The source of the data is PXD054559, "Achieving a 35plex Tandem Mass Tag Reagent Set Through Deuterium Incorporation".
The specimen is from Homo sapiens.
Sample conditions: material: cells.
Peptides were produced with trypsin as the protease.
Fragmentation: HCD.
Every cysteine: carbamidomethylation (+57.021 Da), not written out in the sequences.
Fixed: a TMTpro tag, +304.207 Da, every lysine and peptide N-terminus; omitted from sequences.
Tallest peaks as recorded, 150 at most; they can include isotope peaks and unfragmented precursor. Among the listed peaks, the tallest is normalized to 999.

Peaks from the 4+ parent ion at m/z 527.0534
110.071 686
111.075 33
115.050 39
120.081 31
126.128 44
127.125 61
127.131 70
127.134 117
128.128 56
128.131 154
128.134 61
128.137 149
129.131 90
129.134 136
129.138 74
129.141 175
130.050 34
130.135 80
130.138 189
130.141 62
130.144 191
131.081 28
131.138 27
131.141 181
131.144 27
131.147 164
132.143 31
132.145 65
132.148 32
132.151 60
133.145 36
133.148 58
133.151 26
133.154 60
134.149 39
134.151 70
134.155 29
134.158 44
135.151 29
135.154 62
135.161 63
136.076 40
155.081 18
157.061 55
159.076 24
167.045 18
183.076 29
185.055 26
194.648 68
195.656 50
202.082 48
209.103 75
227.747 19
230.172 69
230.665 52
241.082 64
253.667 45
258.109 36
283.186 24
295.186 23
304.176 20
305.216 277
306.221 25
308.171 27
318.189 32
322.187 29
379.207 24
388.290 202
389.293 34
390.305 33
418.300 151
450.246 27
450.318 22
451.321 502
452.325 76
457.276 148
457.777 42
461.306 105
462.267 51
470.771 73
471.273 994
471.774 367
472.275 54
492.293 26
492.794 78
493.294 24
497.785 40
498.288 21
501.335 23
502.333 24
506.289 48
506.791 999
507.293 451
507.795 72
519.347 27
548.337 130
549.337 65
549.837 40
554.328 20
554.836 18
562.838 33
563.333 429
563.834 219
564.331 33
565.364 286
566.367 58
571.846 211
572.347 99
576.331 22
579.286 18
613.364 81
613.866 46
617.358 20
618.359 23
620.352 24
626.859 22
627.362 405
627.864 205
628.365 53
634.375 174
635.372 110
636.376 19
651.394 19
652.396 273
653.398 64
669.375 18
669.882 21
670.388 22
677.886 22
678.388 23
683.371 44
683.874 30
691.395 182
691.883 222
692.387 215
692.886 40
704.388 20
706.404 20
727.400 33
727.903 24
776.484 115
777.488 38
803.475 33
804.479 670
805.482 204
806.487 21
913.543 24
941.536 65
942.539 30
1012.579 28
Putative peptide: ITDGLHALQEASNK (99%)
Modifications: only the fixed ones
Monoisotopic mass: 2104.1774 Da
Precursor mass error: +3.4 ppm
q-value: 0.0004
Precursor neutral mass: 2104.184 Da
Ion assignments: 506.791 b7++ | 471.273 b6++ | 110.071 immonium H | 804.479 b5 | 451.321 y1 | 507.293 b7++ 13C | 563.333 b8++ | 627.362 b9++ | 471.774 b6++ 13C | 565.364 y2 | 305.216 intact tag | 652.396 y3 | 691.883 b10++ | 563.834 b8++ 13C | 692.387 b10++ 13C | 627.864 b9++ 13C | 805.482 b5 13C | 130.144 reporter | 130.138 reporter | 691.395 b4 | 131.141 reporter | 129.141 reporter | 634.375 b3 | 131.147 reporter | 128.131 reporter | 418.300 b1 | 128.137 reporter | 129.134 reporter | 548.337 y2-NH3 | 127.134 reporter | 776.484 a5 | 635.372 b3 13C | 129.131 reporter | 130.135 reporter | 452.325 y1 13C | 209.103 int(HA) | 129.138 reporter | 507.795 b7++ 13C2 | 134.151 reporter | 127.131 reporter | 941.536 b6 | 549.337 y2-NH3 13C | 132.145 reporter | 653.398 y3 13C | 135.161 reporter | 135.154 reporter | 130.141 reporter | 127.125 reporter | 128.134 reporter | 133.154 reporter | 132.151 reporter | 133.148 reporter | 566.367 y2 13C | 128.128 reporter | 472.275 b6++ 13C2 | 628.365 b9++ 13C2 | 462.267 b6-H2O++ | 202.082 int(SN) | 683.371 b10-NH3++ | 134.158 reporter | 126.128 reporter | 497.785 b7-H2O++ | 692.886 b10++ 13C2 | 134.149 reporter | 777.488 a5 13C | 133.145 reporter | 258.109 int(QE) | 727.400 b11++ | 390.305 a1 | 111.075 immonium H 13C | 564.331 b8++ 13C2 | 132.148 reporter | 318.189 y3-NH3++ | 132.143 reporter | 683.874 b10-NH3++ 13C | 942.539 b6 13C | 135.151 reporter | 322.187 int(LHA) | 134.155 reporter | 1012.579 b7 | 131.081 int(AS-CO) | 308.171 int(GLH) | 450.246 int(HALQ) | 131.138 reporter | 519.347 b2 | 131.144 reporter | 133.151 reporter | 306.221 intact tag 13C | 283.186 y2++ | 913.543 a6 | 379.207 int(GLHA) | 159.076 int(AS) | 727.903 b11++ 13C | 501.335 b2-H2O | 618.359 b9-H2O++ | 498.288 b7-H2O++ 13C | 806.487 b5 13C2 | 706.404 y4-NH3 | 554.328 b8-H2O++ | 636.376 b3 13C2